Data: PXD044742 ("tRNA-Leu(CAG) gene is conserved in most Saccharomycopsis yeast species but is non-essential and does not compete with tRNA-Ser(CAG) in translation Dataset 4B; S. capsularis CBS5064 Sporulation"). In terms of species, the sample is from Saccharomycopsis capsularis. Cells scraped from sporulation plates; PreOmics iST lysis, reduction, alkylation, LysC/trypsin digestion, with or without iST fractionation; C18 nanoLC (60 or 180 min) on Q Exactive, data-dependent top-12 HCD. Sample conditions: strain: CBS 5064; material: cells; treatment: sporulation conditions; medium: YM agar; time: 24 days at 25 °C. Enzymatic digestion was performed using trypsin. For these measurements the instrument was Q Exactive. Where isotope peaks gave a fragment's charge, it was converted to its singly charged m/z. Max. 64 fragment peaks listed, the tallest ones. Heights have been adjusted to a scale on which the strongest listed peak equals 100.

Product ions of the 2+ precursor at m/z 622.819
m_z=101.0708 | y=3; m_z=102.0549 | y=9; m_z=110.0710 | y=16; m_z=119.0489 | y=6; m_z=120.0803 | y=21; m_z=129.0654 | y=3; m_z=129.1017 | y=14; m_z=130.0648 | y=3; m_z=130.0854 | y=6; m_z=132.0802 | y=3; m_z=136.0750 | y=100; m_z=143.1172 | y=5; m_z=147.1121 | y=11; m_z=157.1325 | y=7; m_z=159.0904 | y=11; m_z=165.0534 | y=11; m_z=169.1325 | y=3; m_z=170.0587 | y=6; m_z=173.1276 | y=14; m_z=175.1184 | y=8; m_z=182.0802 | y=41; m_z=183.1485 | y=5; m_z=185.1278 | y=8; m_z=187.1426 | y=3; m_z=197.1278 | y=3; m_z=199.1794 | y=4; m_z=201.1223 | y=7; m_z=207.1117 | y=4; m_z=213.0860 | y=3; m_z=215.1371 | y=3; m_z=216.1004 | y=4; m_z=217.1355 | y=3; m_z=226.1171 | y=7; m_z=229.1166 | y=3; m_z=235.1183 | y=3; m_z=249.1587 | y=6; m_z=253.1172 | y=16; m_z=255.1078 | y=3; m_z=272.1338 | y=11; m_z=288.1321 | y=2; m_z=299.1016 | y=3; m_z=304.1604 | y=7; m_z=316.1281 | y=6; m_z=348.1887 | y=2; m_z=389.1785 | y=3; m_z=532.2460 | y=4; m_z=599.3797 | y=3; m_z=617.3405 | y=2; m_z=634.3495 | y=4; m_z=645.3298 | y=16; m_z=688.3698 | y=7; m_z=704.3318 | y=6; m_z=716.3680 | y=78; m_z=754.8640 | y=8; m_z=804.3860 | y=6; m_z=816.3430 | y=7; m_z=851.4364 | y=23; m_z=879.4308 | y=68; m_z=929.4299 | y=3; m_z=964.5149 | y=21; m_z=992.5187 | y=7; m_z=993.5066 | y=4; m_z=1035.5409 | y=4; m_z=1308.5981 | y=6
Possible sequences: {"RDPYLAYIAY": "99%"}
Molecular formula: C60H85N13O16
Monoisotopic mass: 1243.6237 Da
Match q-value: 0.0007
Protein match: Clathrin heavy chain (DASC09_028670, A0AAV5QLW8)
Residues: 924-933
Order not fixed by the main ion series: R1-D2, P3-Y4
Fragment ions:
| m/z | ion |
|---|---|
| 182.0802 | y1 +Y |
| 253.1172 | y2 +A |
| 272.1338 | b2 +RD |
| 532.2460 | b4 +PY |
| 645.3298 | b5 +L |
| 716.3680 | b6 +A |
| 879.4308 | b7 +Y |
| 992.5187 | b8 +I |
| 348.1887 | y3-18 |
| 255.1078 | b2-17 |
| 617.3405 | a5 |
| 688.3698 | a6 |
| 851.4364 | a7 |
| 964.5149 | a8 |
| 157.1325 | int. LA-28 |
| 185.1278 | int. LA |
| 213.0860 | int. DP |
| 136.0750 | imm(Y) |